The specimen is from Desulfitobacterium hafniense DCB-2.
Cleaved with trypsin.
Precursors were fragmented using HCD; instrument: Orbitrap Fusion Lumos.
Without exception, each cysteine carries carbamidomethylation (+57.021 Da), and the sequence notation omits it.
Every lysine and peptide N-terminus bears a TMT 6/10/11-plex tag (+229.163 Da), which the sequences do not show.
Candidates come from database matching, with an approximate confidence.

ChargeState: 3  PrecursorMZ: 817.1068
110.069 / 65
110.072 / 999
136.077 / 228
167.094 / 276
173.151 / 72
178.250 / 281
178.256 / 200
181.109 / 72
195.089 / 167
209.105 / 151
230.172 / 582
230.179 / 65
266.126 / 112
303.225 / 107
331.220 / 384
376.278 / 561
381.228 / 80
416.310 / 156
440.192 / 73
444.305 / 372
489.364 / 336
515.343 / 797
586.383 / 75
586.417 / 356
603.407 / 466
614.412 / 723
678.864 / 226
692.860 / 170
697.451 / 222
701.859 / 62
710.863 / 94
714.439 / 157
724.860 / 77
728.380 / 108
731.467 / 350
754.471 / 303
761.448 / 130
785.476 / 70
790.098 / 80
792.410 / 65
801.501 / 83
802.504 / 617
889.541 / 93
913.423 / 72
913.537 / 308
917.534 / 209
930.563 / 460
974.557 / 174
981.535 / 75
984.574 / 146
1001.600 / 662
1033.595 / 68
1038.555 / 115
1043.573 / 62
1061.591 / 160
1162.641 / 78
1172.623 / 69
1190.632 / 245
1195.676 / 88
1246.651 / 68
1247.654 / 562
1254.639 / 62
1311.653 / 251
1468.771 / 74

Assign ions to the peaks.
ion	m/z
y1 +K	376.28
y2 +L	489.36
y3 +N	603.41
y4 +Q	731.47
y5 +A	802.50
y6 +Q	930.56
y7 +A	1001.60
y9 +GH	1195.68
y12 +GSQ(deam)	1468.77
b1 +T	331.22
b2 +I	444.31
b3 +A	515.34
b4 +V	614.41
b5 +M(ox)	761.45
b7 +GY	981.54
b8 +G	1038.56
b10 +SQ(deam)	1254.64
b11 +G	1311.65
b12^2 +H	724.86
y3-NH3	586.38
y4-NH3	714.44
y5-NH3	785.48
y6-NH3	913.54
y7-NH3	984.57
b5-CH4SO	697.45
b6-CH4SO	754.47
b7-CH4SO	917.53
b8-CH4SO	974.56
b9-CH4SO	1061.59
b10-CH4SO	1190.63
b11-CH4SO	1247.65
a1	303.23
a2	416.31
a4	586.42
int(GH-CO)	167.09
int(HA-CO)	181.11
int(GH)	195.09
int(HA)	209.11
int(GHA)	266.13
immonium H	110.07
immonium Y	136.08
cleaved tag	230.17

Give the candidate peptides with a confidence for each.
TIAVM(ox)GYGSQ(deam)GHAQAQNLK [0.98]

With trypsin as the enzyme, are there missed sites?
The peptide contains none.

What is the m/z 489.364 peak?
For m/z 489.364, the assignment is y2: the last 2 residues (LK), charge 1+.

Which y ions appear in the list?
y1, y2, y3, y4, y5, y6, y7, y9 and y12.

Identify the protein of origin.
Ketol-acid reductoisomerase (NADP(+)) (ilvC, B8FU98), residues 19 to 37.